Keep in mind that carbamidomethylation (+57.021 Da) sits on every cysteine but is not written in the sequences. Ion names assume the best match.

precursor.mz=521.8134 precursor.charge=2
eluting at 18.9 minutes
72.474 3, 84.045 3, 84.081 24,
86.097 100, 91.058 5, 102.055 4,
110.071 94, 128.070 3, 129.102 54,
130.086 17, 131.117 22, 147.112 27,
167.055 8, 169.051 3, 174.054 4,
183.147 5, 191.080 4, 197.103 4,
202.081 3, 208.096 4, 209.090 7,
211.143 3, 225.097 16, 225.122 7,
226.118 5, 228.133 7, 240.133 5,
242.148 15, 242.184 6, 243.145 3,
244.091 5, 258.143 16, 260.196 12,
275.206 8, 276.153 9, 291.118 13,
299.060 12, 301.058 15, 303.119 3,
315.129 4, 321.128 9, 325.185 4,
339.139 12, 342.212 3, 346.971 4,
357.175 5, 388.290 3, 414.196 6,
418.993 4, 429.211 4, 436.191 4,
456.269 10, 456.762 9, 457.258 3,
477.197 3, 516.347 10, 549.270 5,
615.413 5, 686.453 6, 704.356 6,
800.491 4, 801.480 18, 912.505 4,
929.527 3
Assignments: y1 +K = 147.112, y2 +K = 275.206, y3 +L = 388.290, y5 +GA = 516.347, y6 +V = 615.413, y7 +A = 686.453, y8 +D = 801.480, y9 +Q = 929.527, b2 +IQ = 242.148, b3 +D = 357.175, y1-H2O = 129.102, y1-NH3 = 130.086, y9-NH3 = 912.505, y9-H2O++ = 456.269, y9-NH3++ = 456.762, b2-NH3 = 225.122, AVG internal = 228.133, QDA internal = 315.129, QDAV internal = 414.196, imm Q-NH3 = 84.045, imm K-NH3 = 84.081, imm L/I = 86.097
Putative IDs:
1. IQDAVGALKK - firm
PTMs: none; Formula: C46H83N13O14; Precursor error: -5.7 ppm; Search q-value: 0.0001; Organism: Nitrospira moscoviensis; Precursor neutral mass: 1041.612 Da; Residues whose order the peaks leave open: G6-A7

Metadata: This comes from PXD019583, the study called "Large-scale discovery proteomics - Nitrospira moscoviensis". The origin of the sample is Nitrospira moscoviensis. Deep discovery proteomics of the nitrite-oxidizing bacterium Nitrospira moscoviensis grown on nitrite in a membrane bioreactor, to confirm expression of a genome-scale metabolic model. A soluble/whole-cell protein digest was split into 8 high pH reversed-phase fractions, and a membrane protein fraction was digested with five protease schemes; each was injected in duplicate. Sample details: run type: fraction series; strain: M-1; genome: NZ_CP011801.1; material: cells; medium: NOB mineral salts medium with nitrite; setting: membrane bioreactor, steady state; extract: soluble protein fraction, high pH reversed-phase fractionated; fraction: high pH fraction 4. The digest was prepared with trypsin. The spectra were recorded on Q Exactive.